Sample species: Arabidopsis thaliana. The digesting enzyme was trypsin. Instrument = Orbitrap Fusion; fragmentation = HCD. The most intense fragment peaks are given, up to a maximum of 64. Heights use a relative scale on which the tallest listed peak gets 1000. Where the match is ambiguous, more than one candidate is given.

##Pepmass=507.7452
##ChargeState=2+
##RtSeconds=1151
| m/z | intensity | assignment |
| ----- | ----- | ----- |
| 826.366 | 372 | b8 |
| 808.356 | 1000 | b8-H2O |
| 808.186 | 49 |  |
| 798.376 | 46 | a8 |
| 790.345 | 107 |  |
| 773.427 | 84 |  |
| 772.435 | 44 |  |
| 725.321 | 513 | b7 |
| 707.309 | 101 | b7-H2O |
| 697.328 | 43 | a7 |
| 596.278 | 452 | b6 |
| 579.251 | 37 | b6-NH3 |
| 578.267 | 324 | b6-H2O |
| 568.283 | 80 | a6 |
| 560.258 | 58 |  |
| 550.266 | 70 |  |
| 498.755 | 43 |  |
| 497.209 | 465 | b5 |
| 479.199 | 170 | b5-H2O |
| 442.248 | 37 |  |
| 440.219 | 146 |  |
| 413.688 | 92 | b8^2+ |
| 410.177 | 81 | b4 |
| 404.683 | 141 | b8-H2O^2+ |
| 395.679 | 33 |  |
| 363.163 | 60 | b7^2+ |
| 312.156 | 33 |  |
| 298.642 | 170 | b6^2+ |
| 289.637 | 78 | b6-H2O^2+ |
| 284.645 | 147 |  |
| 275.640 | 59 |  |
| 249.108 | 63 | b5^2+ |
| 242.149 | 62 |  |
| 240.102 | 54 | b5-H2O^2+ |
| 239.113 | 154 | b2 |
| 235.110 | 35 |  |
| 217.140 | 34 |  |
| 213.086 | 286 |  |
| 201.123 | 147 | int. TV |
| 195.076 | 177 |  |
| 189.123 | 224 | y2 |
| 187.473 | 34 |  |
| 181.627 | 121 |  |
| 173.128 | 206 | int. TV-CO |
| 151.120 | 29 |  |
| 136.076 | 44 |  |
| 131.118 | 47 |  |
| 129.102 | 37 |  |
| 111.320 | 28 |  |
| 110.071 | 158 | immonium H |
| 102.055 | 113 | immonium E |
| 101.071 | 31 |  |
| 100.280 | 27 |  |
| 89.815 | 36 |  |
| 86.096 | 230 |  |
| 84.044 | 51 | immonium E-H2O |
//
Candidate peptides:
  HTGNSVETVA, probability 0.99
Mods: none
Calculated monoisotopic mass: 1013.4778 Da
Share of listed intensity explained: 71%
Cleavages seen: 6 of 9
Observed mass: 1013.476 Da
Order not fixed by the main ion series: H1-T2, G3-N4, V9-A10